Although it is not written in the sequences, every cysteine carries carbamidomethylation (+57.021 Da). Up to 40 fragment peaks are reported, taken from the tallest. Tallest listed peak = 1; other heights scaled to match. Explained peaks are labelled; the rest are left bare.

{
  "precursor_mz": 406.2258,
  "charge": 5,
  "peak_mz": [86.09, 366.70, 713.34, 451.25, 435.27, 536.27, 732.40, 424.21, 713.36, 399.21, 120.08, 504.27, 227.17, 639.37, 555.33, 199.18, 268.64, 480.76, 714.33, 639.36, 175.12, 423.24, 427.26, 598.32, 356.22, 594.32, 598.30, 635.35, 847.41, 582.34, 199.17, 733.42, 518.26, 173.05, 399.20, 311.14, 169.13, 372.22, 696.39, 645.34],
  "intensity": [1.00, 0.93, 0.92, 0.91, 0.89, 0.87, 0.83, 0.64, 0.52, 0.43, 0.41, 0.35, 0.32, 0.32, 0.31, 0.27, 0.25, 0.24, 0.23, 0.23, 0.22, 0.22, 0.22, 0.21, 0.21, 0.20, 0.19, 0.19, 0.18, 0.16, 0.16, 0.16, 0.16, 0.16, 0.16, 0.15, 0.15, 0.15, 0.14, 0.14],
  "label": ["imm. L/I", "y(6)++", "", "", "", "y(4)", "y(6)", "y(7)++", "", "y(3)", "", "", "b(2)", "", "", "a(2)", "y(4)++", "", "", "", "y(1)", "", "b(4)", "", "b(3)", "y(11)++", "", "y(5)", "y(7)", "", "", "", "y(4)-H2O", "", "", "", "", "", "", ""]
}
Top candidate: LLEAQIATGGIIDPVHSHR
Certainty: 0.99
Modifications: none; Formula: C89H147N27O27; Monoisotopic mass: 2026.0960 Da; Precursor error: -1.7 ppm; Explained intensity: 48%; Bonds covered: 10 of 18; Observed mass: 2026.093 Da; Residues the ladder does not order: Q5-T8, G9-I12, S17-H18

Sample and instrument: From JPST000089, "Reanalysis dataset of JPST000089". The sample was prepared from Homo sapiens. Protease: trypsin. The instrument in this experiment was TripleTOF 5600.